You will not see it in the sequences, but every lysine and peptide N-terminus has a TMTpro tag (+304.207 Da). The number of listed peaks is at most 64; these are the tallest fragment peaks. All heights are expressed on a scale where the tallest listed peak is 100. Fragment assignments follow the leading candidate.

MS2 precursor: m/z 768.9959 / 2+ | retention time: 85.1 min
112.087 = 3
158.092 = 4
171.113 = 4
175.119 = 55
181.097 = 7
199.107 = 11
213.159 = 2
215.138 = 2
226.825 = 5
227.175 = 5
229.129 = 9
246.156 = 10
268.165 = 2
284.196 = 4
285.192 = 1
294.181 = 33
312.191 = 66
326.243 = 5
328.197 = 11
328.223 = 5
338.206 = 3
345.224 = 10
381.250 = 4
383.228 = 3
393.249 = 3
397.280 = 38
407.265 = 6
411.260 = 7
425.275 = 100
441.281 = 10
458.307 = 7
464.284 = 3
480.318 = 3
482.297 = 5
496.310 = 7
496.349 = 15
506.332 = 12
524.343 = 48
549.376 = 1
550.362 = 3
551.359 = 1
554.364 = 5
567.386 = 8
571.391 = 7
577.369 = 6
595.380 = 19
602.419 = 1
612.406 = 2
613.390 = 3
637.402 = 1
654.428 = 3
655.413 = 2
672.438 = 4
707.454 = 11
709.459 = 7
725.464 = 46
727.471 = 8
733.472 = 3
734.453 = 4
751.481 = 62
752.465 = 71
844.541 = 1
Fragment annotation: 602.419: b3 +LAL, 844.541: b5 +LE
Best match: LALLEIEK, very likely
Theoretical neutral mass: 1535.9784 Da; Explained intensity: 0%; Source protein: ABC-type transporter (Bd2207, Q6ML16); Residues: 131-138; Species: Bdellovibrio bacteriovorus; Neutral mass: 1535.977 Da

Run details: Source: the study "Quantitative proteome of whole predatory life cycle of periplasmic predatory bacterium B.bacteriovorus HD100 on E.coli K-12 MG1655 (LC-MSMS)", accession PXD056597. organism=Bdellovibrio bacteriovorus HD100. Recorded for this sample: strain: HD100 and K-12 MG1655; material: cell pellet; genotype: wild type; medium: Ca/HEPES buffer. The digesting enzyme was trypsin. Acquisition instrument: Orbitrap Fusion Lumos.